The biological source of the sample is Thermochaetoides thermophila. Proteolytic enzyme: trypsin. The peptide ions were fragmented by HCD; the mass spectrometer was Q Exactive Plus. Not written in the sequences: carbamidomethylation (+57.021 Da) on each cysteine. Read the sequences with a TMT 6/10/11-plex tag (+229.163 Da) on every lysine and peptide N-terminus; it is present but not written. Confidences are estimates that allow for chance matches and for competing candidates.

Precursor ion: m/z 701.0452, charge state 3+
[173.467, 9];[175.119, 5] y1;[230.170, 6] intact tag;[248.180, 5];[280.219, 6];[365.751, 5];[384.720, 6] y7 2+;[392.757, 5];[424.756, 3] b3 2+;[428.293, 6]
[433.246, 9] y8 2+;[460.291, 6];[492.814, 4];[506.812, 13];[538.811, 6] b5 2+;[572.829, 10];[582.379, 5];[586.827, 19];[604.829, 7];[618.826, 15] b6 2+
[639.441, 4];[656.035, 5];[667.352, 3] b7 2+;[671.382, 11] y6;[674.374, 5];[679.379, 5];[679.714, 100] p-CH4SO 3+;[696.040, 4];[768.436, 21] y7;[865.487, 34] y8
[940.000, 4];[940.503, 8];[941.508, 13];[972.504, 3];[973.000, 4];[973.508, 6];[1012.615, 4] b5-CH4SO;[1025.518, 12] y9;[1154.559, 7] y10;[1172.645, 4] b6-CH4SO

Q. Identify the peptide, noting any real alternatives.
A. KM[+15.9949]NVECPPPLTNAR
How sure: secure

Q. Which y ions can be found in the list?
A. y1, y6, y7, y8, y9 and y10.

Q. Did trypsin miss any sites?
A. Yes, 1: after K1.

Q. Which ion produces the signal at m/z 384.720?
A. m/z 384.720 is due to y7 2+, that is, the last 7 residues (PPLTNAR), charge 2+.